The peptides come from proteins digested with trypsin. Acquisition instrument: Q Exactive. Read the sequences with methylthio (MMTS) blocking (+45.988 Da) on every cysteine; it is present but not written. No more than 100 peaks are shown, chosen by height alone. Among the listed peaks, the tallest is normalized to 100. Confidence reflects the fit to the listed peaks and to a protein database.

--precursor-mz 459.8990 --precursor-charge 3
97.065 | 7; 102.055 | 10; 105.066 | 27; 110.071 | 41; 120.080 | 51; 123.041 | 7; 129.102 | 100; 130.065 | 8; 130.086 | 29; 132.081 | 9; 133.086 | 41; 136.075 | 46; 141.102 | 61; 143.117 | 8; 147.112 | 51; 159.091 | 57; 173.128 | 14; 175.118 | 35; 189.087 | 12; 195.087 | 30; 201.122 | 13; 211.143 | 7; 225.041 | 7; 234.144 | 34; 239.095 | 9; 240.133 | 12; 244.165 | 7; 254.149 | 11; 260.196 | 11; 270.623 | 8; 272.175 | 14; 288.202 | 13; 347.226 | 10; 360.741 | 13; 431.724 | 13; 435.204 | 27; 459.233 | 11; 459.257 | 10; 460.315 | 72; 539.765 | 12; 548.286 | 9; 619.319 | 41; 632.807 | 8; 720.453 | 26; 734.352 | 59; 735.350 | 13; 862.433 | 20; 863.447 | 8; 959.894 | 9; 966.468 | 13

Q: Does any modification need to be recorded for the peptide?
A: No.

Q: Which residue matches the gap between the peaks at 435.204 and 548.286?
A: Measured gap 113.082 versus residue mass 113.084: a match to leucine or isoleucine (L/I).

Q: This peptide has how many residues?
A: Length: 11 residues.

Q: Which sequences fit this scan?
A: IWSEKDALMER
Confidence in the match: 99%
Competing matches: none close

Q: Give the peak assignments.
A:
y6	734.352
imm W	159.091
y5	619.319
y1	175.118
y3	435.204
y7	862.433
a2	272.175
y6 M+1	735.350
y7 2+	431.724
y9 2+	539.765
imm E	102.055
y4	548.286
y10 2+	632.807

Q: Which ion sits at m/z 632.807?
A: The signal at m/z 632.807 corresponds to y10 2+, namely the last 10 residues (WSEKDALMER), charge 2+.

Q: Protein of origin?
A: 2-acyl-1-lysophosphatidylinositol acyltransferase (CST26, P38226), residues 336 to 346.